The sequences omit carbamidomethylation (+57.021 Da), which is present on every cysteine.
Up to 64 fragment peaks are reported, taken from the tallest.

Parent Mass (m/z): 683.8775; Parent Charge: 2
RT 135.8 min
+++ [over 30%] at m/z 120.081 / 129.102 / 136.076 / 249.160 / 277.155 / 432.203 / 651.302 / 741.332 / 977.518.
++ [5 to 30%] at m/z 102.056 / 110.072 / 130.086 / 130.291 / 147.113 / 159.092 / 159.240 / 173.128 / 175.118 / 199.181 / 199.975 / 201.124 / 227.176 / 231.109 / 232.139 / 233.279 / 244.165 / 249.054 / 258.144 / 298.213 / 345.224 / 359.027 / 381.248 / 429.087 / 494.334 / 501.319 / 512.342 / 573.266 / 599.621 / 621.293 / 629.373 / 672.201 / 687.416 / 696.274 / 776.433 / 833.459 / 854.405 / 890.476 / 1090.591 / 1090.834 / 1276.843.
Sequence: LYISGGFGGVALGR
Match probability: 99%
Modifications: none | Theoretical neutral mass: 1365.7405 Da | Precursor mass error: -0.0 ppm | Cleavages seen: 9 of 13 | Order taken from the database: L1-Y2, G8-A11
Identified fragments:
175.12: y1
232.14: y2
345.22: y3
629.37: y7
776.43: y8
833.46: y9
890.48: y10
977.52: y11
1090.59: y12
277.16: b2
249.16: a2
173.13: int. IS-CO
201.12: int. IS
258.14: int. ISG
120.08: immonium F
136.08: immonium Y

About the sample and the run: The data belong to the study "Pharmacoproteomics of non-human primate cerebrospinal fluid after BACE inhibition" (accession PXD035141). The sample under study is from Macaca mulatta. Sample conditions: material: cerebrospinal fluid. Proteins were digested with trypsin. Instrument: Q Exactive; fragmentation: HCD.